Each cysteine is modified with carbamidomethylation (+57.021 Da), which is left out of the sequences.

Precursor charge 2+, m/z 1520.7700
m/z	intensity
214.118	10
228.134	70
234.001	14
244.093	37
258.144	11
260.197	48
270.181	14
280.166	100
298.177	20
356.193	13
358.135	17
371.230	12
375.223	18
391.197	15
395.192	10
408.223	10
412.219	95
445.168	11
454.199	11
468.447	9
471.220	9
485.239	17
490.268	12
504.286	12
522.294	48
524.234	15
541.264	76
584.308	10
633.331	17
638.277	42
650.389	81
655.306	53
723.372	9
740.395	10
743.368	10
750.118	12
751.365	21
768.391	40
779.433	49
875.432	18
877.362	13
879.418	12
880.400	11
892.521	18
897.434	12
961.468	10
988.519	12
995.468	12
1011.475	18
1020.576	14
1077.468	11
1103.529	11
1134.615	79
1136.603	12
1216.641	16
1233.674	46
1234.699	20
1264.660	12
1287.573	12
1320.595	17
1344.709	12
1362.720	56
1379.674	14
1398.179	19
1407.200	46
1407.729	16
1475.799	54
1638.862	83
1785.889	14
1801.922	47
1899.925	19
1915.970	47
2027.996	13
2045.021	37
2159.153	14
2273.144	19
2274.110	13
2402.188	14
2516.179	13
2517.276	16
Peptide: NIPTVNENLENYYLEVNQLEKFDIK via the M+1 peak
Confidence: tentative, 45%
Close rivals: NIPTVNEN[Deamidated]LENYYLEVNQLEKFDIK [speculative, 35%]; NIPTVNENLEN[Deamidated]YYLEVNQLEKFDIK [speculative, 10%]
Species: Homo sapiens
Ion assignments under the best match: 260.197 = y2 | 375.223 = y3 | 522.294 = y4 | 650.389 = y5 | 779.433 = y6 | 892.521 = y7 | 1020.576 = y8 | 1134.615 = y9 | 1233.674 = y10 | 1362.720 = y11 | 1475.799 = y12 | 1638.862 = y13 | 1801.922 = y14 | 1915.970 = y15 | 2045.021 = y16 | 228.134 = b2 | 768.391 = b7 | 504.286 = y4-H2O | 1216.641 = y10-NH3 | 1344.709 = y11-H2O | 2027.996 = y16-NH3 | 1398.179 = y23-NH3 2+ | 408.223 = b4-H2O | 751.365 = b7-NH3 | 740.395 = a7 | 214.118 = internal VN | 244.093 = internal NE | 258.144 = internal EK | 280.166 = internal PTV-H2O | 298.177 = internal PTV | 356.193 = internal NQL | 358.135 = internal NEN | 371.230 = internal LEK | 391.197 = internal KFD | 412.219 = internal PTVN | 471.220 = internal NENL | 485.239 = internal NQLE | 541.264 = internal PTVNE | 655.306 = internal PTVNEN

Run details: Derived from Homo sapiens. Protein digestion was performed with trypsin. Precursor fragmentation: HCD.